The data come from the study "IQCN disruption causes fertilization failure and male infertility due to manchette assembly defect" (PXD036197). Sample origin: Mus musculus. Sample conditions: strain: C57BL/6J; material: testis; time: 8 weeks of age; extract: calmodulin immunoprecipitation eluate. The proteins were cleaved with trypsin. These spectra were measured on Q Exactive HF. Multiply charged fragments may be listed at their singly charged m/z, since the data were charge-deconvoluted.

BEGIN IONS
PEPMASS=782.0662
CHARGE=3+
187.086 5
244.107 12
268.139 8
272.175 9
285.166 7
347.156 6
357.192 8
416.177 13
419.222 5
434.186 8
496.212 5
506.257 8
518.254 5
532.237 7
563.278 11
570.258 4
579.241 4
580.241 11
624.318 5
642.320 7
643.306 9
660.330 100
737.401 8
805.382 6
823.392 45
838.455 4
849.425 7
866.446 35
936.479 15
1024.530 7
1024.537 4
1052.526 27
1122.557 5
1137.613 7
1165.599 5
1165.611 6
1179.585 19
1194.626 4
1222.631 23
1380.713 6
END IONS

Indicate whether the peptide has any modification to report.
No modifications to list.

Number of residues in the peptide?
The peptide is 21 residues long.

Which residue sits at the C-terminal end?
K (lysine).

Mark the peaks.
y4 (419.222); y5 (506.257); y6 (563.278); y7 (660.330); y8 (823.392); y9 (936.479); y10 (1122.557); y11 (1179.585); b2 (285.166); b6 (624.318); b7 (737.401); b8 (866.446); b9 (1052.526); b10 (1165.611); b11 (1222.631); y7-H2O (642.320); y7-NH3 (643.306); y8-H2O (805.382); b2-NH3 (268.139); b8-NH3 (849.425); b9-NH3^2 (518.254); a8 (838.455); a9 (1024.530); a10 (1137.613); int GW (244.107); int WIG (357.192)

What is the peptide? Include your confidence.
1) QRPGQGLEWIGWIYPGSGNTK [0.99]